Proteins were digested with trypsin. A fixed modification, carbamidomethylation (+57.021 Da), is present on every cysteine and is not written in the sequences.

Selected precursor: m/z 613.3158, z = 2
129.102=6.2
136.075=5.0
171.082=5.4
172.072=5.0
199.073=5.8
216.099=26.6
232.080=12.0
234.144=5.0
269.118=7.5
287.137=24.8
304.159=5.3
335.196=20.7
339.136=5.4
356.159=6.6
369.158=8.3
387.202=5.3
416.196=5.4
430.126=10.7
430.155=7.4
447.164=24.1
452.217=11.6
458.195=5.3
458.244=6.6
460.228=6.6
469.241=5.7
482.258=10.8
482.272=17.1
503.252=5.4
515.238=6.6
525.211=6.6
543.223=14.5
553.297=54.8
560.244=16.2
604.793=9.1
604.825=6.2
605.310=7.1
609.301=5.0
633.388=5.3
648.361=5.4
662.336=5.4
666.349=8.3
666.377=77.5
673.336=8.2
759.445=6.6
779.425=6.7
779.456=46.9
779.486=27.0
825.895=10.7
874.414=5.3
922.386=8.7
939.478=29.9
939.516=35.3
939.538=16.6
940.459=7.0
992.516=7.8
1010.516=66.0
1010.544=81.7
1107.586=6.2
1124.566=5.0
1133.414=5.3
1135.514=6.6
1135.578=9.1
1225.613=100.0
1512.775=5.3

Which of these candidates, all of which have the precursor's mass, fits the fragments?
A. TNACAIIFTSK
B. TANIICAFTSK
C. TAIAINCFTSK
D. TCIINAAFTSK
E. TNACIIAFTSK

The answer is E, TNACIIAFTSK. Looking at matched b and y ions, we get 9 for A, 7 for B, 5 for C, 6 for D and 13 for E.

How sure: 0.99
Labelled peaks: 129.102 [y1-18], 199.073 [b2-17], 216.099 [b2], 234.144 [y2], 287.137 [b3], 335.196 [y3], 447.164 [b4], 458.244 [int(ACII)], 482.258 [y4], 543.223 [b5-17], 553.297 [y5], 560.244 [b5], 604.793 [precursor-17(2+)], 648.361 [y6-18], 666.377 [y6], 673.336 [b6], 779.456 [y7], 874.414 [b8-17], 992.516 [y9-18], 1010.544 [y9], 1124.566 [y10], 1225.613 [precursor]